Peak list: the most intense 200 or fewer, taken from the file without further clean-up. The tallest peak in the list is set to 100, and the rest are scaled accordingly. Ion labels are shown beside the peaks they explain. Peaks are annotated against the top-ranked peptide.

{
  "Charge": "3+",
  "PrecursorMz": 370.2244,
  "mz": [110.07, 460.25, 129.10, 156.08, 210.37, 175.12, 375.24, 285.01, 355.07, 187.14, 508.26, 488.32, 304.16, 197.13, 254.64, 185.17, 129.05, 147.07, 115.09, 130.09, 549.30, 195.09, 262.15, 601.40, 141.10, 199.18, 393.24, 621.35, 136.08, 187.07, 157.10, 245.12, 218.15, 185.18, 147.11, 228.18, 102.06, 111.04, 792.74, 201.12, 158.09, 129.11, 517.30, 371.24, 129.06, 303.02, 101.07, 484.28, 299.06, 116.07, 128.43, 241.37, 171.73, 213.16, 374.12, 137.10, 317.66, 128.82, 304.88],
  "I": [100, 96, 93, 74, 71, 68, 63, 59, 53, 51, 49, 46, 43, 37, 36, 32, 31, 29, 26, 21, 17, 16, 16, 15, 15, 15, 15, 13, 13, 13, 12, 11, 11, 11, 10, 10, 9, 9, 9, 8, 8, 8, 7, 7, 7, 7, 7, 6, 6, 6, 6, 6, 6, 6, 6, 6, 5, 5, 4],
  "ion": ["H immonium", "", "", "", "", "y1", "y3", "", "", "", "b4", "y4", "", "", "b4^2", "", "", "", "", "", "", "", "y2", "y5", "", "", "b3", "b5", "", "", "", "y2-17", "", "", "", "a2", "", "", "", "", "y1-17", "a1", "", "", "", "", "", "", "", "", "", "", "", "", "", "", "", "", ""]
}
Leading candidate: RVHDLLLSR (99%)
Mods: none
Error: +0.1 ppm
Intensity explained: 32%
Protein: Uncharacterized protein YaaN (yaaN, P37535)
Taxon: Bacillus subtilis
Order not shown by the fragments: R1-H3

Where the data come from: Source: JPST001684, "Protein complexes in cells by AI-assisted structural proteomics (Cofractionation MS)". The sample derives from Bacillus subtilis subsp. subtilis str. 168. enzyme=trypsin. Acquisition was done on Q Exactive.